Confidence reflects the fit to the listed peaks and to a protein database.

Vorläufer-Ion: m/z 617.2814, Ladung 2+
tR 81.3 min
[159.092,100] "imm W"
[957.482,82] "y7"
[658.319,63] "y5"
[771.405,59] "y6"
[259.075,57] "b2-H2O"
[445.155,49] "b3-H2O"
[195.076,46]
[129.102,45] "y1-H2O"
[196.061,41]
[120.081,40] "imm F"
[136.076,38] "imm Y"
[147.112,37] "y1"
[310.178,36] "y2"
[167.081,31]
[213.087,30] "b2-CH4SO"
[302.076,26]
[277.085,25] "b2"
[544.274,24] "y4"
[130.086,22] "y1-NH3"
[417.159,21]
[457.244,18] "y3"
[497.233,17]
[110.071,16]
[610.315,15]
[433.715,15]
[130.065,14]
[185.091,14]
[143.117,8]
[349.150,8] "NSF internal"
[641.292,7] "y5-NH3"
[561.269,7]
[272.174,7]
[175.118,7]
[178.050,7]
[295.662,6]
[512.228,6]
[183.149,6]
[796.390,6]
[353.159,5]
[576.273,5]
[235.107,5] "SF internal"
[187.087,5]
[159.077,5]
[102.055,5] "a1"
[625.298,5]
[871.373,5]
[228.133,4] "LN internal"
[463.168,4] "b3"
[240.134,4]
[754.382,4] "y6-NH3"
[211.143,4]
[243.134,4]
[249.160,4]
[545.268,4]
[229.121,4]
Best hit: EM[Oxidation]WLNSFYK
Match confidence: 0.99
Runners-up: nothing close
Modifications: oxidation on M2
Formula: C58H80N12O16S
Explained intensity: 67%
Bonds covered: 7 of 8
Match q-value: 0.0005

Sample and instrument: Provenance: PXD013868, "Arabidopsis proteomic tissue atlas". Species sampled: Arabidopsis thaliana. Experimental condition: strain: Columbia-0; genotype: wild type. Digestion protease: trypsin. Instrument and fragmentation method: Q Exactive HF, HCD.